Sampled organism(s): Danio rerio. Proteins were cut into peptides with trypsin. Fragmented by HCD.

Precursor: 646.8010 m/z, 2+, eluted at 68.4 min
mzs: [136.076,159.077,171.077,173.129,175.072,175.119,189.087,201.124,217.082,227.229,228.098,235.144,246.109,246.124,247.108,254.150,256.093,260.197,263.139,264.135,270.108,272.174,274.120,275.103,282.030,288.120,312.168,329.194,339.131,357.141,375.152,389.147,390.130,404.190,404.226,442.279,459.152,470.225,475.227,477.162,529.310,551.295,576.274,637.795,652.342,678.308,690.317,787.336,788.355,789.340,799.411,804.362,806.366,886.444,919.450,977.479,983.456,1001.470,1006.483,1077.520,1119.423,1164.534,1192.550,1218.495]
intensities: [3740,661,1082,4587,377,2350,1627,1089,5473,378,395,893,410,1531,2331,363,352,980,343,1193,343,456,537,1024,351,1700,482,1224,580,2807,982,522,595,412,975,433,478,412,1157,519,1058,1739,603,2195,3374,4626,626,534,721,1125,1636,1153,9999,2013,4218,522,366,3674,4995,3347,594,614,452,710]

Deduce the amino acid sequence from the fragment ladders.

The precursor is at m/z 646.8010, its charge is 2+, and its neutral mass is 1291.587 Da.

y ions read from the C-terminal end; the starting point is water plus a proton (19.018):
y1 175.119: +156.101 = R
y 404.226: +229.107 = perhaps Q + T (order unknown)
y 551.295: +147.069 = F
y 652.342: +101.047 = T
y 799.411: +147.069 = F
y 886.444: +87.033 = S
y 1001.470: +115.026 = D
y 1164.534: +163.064 = Y
From the last y ion to the whole peptide (MH+): 128.06 = Q

Together the steps give QYDSFTF{229.107}R, with each open stretch written as its mass.

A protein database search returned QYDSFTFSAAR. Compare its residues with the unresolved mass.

229.107: SAA, 229.106 by calculation
Its calculated mass is 1291.583 Da, and the precursor gives 1291.587.

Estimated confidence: near certain, 99%
Matched peaks: imm(Y) at 136.076; y9 at 1001.470; y6 at 652.342; y1 at 175.119; p-H2O²⁺ at 637.795; y8 at 886.444; y5 at 551.295; y7 at 799.411; a2 at 264.135; b2-NH3 at 275.103; y4 at 404.226; y10 at 1164.534; b3-NH3 at 390.130; b2-H2O at 274.120; b3-H2O at 389.147; b4-NH3 at 477.162; y9-H2O at 983.456